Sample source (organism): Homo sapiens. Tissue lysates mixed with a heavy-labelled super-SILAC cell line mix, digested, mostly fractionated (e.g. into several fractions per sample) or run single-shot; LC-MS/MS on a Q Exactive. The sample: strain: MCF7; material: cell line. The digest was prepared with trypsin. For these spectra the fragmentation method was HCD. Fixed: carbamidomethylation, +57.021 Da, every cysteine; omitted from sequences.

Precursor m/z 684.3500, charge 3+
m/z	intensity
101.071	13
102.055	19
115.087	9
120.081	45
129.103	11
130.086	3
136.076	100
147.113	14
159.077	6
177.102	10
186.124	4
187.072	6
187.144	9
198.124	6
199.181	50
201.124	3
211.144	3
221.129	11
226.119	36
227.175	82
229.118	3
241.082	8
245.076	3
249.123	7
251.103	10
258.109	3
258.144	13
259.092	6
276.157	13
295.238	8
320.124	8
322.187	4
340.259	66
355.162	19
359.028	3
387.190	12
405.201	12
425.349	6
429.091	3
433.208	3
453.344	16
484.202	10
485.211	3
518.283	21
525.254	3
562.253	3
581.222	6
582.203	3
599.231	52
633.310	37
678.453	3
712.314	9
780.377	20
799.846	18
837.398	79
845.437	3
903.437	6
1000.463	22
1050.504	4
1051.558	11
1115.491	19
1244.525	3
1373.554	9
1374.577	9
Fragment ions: y1 +K 147.11 | y2 +E 276.16 | y3 +E 405.20 | y4 +I 518.28 | y5 +D 633.31 | y6 +F 780.38 | y7 +G 837.40 | y8 +Y 1000.46 | y9 +D 1115.49 | y10 +E 1244.53 | y13^2 +PQE 799.85 | b2 +LL 227.18 | b3 +I 340.26 | b4 +L 453.34 | b6 +PQ 678.45 | b9 +EED 1051.56 | y1-H2O 129.10 | y1-NH3 130.09 | y2-H2O 258.14 | y3-H2O 387.19 | a2 199.18 | a4 425.35 | int(PQ-CO) 198.12 | int(DI-CO) 201.12 | int(LP) 211.14 | int(PQ) 226.12 | int(DI) 229.12 | int(EE-H2O) 241.08 | int(ED) 245.08 | int(QE) 258.11 | int(EE) 259.09 | int(GFD) 320.12 | int(PQE) 355.16 | int(GFDI) 433.21 | int(PQEE) 484.20 | int(PQEED) 599.23 | imm Q 101.07 | imm E 102.06 | imm F 120.08 | imm Y 136.08
Sequences that fit:
  LLILPQEEDYGFDIEEK (strong, 90%)
Mods: none
Theoretical neutral mass: 2050.0147 Da
Mass error: +6.6 ppm
Intensity explained: 86%
Bond coverage: 14 of 16
Protein's organism: Homo sapiens
Observed mass: 2050.028 Da